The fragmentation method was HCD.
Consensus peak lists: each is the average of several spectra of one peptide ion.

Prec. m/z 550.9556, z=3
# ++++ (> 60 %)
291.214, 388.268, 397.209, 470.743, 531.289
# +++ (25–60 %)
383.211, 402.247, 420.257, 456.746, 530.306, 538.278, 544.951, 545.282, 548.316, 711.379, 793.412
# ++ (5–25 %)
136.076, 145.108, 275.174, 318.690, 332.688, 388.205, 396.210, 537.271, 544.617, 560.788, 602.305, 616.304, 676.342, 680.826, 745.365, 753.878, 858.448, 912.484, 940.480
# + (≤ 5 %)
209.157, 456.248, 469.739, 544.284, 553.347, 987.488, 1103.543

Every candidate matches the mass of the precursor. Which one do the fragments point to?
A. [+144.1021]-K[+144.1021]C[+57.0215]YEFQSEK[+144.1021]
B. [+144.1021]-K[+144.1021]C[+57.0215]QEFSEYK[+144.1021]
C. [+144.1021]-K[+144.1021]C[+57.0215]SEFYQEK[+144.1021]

C, sequence [+144.1021]-K[+144.1021]C[+57.0215]SEFYQEK[+144.1021].

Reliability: confident
Matched peaks: Y immonium at 136.076, tag ion at 145.108, b(1)^2+ at 209.157, y(1) at 291.214, b(3)^2+ at 332.688, b(4)-H2O^2+ at 388.205, b(4)^2+ at 397.209, y(2)-H2O at 402.247, y(2) at 420.257, b(5)^2+ at 470.743, y(3)-H2O at 530.306, y(3)-NH3 at 531.289, precursor-H2O^3+ at 544.951, precursor-NH3^3+ at 545.282, y(3) at 548.316, b(7)^2+ at 616.304, b(8)^2+ at 680.826, y(4) at 711.379, b(4) at 793.412, y(5) at 858.448, a(5) at 912.484, b(5) at 940.480, y(6) at 987.488, b(6) at 1103.543